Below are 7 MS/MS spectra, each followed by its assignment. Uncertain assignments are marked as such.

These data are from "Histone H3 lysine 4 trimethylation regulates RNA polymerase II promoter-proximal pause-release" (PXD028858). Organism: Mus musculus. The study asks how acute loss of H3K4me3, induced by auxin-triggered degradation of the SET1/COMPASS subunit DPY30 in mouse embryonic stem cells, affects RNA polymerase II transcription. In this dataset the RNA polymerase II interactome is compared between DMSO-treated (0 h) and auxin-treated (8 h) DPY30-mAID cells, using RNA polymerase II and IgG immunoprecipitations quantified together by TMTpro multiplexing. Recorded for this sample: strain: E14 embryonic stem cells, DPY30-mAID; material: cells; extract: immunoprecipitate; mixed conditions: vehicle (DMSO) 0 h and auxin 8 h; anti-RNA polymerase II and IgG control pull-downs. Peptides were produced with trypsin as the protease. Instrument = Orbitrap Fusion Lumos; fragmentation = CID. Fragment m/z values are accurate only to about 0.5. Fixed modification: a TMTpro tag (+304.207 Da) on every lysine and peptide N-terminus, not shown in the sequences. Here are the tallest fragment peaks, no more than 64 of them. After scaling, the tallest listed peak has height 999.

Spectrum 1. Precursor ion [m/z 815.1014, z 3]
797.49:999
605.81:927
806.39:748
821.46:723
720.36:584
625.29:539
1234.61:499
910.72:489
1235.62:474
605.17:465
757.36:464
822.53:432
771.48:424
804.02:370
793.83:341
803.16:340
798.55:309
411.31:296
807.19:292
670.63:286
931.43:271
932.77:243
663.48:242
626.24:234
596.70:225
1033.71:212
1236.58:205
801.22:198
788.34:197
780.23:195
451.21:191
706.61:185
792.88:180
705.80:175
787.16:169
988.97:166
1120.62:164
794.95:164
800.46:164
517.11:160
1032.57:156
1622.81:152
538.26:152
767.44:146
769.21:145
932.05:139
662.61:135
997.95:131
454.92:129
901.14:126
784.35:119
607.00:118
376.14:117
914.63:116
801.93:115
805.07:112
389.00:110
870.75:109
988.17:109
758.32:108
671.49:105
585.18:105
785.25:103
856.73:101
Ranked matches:
- EVDGLLTSDPM[Oxidation]GSPVSSK (confidence 0.95)
Elemental formula: C92[13C]14H177N21[15N]4O37S
Matched intensity: 40%
Fragment annotation: 605.81 (y9++), 821.46 (y5), 625.29 (y3), 1234.61 (b9), 1235.62 (b9 M+1), 757.36 (y12++), 822.53 (y5 M+1), 803.16 (b13-H2O++), 411.31 (y5++), 931.43 (b6), 626.24 (y3 M+1), 451.21 (y1), 706.61 (y11++), 800.46 (b5-H2O), 1032.57 (b7), 1622.81 (b13), 538.26 (y2), 662.61 (y10++), 454.92 (y6++), 901.14 (b15-H2O++), 988.17 (b17-H2O++)

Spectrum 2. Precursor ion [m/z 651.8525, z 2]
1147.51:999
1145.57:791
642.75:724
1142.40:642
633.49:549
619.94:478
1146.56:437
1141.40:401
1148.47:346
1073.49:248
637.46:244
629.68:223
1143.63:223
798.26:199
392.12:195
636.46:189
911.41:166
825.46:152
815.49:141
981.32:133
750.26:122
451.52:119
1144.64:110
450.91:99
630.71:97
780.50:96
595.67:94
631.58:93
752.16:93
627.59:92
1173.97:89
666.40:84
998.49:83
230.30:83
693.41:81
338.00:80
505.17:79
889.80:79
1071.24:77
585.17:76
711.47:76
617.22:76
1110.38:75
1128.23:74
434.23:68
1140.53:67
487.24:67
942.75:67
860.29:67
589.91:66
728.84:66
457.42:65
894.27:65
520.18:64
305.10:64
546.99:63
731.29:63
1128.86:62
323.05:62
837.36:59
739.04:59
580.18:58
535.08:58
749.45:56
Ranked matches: no peptide assigned

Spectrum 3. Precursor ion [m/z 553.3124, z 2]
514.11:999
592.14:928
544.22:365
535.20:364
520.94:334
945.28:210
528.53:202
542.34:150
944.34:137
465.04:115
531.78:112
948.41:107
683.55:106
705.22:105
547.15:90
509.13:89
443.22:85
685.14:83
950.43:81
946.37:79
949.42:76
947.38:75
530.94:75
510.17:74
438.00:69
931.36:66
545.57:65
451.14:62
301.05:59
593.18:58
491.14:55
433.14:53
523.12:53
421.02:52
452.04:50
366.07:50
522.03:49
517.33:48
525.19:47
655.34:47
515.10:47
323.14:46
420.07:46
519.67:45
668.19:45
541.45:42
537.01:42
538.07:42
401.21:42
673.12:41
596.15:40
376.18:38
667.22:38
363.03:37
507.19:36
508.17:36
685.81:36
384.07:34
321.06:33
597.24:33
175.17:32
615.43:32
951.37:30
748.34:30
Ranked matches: none found

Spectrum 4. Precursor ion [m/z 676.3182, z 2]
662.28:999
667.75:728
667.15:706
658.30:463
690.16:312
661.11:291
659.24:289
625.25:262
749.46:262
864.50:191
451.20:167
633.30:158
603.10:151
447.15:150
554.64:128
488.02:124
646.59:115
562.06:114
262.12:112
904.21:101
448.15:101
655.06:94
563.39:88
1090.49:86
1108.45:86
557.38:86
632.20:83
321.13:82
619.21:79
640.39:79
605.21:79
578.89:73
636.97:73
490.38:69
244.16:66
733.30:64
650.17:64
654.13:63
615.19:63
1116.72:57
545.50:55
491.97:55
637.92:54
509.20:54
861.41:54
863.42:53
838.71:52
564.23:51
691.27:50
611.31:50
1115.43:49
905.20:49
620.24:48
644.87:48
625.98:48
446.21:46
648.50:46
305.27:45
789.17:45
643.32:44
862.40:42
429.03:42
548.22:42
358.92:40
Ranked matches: none found

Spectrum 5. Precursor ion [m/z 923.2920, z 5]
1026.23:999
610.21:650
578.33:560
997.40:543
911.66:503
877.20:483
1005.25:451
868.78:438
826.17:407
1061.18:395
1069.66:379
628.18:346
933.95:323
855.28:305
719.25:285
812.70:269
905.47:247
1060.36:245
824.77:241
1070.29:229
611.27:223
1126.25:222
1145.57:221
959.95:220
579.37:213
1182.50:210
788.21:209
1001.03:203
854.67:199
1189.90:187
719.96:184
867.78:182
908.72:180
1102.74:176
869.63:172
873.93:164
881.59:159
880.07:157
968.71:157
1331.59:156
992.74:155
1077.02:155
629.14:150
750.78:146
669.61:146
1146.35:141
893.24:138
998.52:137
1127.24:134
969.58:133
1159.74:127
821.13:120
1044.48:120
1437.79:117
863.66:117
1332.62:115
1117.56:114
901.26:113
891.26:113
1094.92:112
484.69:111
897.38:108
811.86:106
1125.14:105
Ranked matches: no confident match

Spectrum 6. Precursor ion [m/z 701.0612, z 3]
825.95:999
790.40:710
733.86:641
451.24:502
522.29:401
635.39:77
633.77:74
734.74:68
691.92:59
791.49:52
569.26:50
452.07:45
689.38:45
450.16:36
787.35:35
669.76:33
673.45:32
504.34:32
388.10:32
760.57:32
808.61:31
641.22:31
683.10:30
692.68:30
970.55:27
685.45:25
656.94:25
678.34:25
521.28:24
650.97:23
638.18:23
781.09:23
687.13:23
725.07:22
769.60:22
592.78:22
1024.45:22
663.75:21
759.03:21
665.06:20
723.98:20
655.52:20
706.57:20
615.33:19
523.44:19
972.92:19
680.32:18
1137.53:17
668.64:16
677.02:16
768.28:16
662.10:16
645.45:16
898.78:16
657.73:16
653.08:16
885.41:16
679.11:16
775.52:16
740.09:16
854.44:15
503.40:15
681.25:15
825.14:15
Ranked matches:
- GM[Oxidation]VSLSEIEEALAK (confidence 0.95)
Elemental formula: C79[13C]14H159N17[15N]4O30S
Matched intensity: 73%
Fragment annotation: 825.95 (b13++), 790.40 (b12++), 733.86 (b11++), 451.24 (y1), 522.29 (y2), 635.39 (y3), 633.77 (b9++), 569.26 (b8++), 452.07 (y1 M+1), 1024.45 (b7), 523.44 (y2 M+1)

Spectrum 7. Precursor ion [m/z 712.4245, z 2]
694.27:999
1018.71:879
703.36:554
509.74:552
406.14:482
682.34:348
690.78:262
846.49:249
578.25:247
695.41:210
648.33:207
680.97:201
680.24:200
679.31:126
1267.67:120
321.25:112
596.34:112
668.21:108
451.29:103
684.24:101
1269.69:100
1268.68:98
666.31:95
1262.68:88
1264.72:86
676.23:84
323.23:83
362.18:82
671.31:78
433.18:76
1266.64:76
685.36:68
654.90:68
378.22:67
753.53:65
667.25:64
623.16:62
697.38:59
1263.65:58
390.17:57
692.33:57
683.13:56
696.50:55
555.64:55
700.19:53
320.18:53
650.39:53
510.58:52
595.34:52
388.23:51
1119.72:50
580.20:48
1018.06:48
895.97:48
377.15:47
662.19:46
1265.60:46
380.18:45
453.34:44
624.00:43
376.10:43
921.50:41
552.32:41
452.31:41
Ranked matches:
- TPPASASGK (confidence 0.70)
Fragment annotation: 1018.71 (y8), 703.36 (prec-H2O++), 509.74 (y8++), 406.14 (b1), 578.25 (y3-NH3), 648.33 (y4-H2O), 451.29 (y1), 666.31 (y4), 671.31 (b4), 433.18 (y1-H2O), 378.22 (a1), 753.53 (y5), 595.34 (y3), 377.15 (y5++), 921.50 (y7), 452.31 (y1 M+1)